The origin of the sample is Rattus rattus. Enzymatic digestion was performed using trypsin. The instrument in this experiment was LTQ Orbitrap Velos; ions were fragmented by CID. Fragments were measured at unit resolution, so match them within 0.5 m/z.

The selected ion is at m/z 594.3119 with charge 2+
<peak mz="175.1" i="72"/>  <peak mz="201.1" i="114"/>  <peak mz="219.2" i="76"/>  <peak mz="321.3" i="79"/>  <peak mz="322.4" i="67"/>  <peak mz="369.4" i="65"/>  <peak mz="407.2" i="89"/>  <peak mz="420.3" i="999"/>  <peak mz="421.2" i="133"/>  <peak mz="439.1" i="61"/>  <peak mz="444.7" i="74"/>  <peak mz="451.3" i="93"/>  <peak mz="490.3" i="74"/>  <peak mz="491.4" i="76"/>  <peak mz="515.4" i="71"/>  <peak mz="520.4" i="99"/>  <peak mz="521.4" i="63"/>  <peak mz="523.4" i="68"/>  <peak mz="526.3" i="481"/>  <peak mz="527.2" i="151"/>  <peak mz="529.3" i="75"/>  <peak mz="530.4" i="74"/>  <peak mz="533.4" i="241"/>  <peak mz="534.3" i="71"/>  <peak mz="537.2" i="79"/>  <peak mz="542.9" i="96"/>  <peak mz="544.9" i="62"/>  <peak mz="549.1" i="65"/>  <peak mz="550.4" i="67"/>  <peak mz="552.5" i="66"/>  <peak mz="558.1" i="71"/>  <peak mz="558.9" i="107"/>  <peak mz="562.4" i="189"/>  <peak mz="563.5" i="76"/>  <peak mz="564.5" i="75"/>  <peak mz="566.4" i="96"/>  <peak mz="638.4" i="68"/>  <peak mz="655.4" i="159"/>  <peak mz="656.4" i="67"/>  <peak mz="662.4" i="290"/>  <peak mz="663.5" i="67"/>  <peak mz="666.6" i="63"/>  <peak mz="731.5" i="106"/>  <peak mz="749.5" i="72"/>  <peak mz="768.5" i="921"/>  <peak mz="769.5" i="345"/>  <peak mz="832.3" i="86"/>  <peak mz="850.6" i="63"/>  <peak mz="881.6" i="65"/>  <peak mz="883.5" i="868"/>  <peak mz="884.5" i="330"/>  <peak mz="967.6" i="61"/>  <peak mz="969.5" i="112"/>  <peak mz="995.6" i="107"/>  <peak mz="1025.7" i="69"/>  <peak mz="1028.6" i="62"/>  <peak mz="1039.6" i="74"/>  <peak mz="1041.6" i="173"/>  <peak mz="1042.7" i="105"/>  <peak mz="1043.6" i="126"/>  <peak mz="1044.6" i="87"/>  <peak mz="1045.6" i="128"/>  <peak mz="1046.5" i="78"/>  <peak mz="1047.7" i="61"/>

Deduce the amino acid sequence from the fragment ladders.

For precursor m/z 594.3119 and charge 2+: neutral mass 1186.609 Da.

Take water plus a proton (19.018) as the start and read the y series from the C-terminus:
y1 175.1: +156.1 = R
y3 439.1: +264.0 = a gap that could be T + Y
y4 526.3: +87.2 = S
y5 655.4: +129.1 = E
y6 768.5: +113.1 = L/I
Last y ion to whole peptide (MH+): 419.1 = D with the terminal +304.21

b series read N-terminus first; origin at a proton (1.007):
b1 420.3: +419.3 = D with the terminal +304.21
b2 533.4: +113.1 = L/I
b3 662.4: +129.0 = E
b4 749.5: +87.1 = S
b5 850.6: +101.1 = T
The whole peptide (MH+ - H2O) lies 319.0 above the last b ion, matching a gap that could be R + Y

Across the two ladders, b 850.6 to the complement of y 175.1: 162.9 = Y

Assigned peptide (itraq8)-DIESTYR, theoretical mass 1186.614 Da. The ladders do not distinguish L from I.

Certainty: very high
Labelled peaks:
175.1 y1
439.1 y3
526.3 y4
655.4 y5
768.5 y6
420.3 b1
533.4 b2
662.4 b3
749.5 b4
850.6 b5
321.3 y2-NH3
638.4 y5-NH3
515.4 b2-H2O
731.5 b4-H2O
995.6 b6-H2O
527.2 y4 isotope
534.3 b2 isotope
656.4 y5 isotope
663.5 b3 isotope
769.5 y6 isotope